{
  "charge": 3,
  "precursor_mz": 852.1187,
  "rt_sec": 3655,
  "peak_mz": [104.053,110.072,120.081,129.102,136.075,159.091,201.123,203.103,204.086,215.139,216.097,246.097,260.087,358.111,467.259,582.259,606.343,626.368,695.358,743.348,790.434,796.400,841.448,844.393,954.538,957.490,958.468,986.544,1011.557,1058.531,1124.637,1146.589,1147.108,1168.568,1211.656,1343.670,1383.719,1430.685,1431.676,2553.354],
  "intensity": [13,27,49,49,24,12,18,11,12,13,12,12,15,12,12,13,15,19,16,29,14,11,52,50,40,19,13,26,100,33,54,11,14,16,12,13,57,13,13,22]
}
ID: NLREISQLGISGDITLTSANHAMI
Estimated confidence: firm
Modifications: none
Precursor mass error: +4.8 ppm
Intensity explained: 67%
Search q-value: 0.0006
Species: Mus musculus
Residues the ladder does not order: N1-I5, S6-Q7, G12-D13, S18-A22, M23-I24
Ion assignments:
m/z 1011.557: b9
m/z 1383.719: b13
m/z 1124.637: b10
m/z 841.448: b7
m/z 844.393: y8
m/z 954.538: b8
m/z 1058.531: y10
m/z 743.348: y7
m/z 110.072: imm. H
m/z 957.490: y9
m/z 626.368: b5
m/z 201.123: internal-IS
m/z 260.087: internal-SGD
m/z 606.343: b11++
m/z 790.434: b15-H2O++
m/z 1431.676: y14 M+1
m/z 215.139: internal-IT
m/z 1343.670: y13
m/z 1430.685: y14
m/z 104.053: imm. M
m/z 1211.656: b11
m/z 216.097: internal-SQ
m/z 1146.589: b22++

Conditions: Organism: Mus musculus. Protease used: trypsin. Acquired on Q Exactive.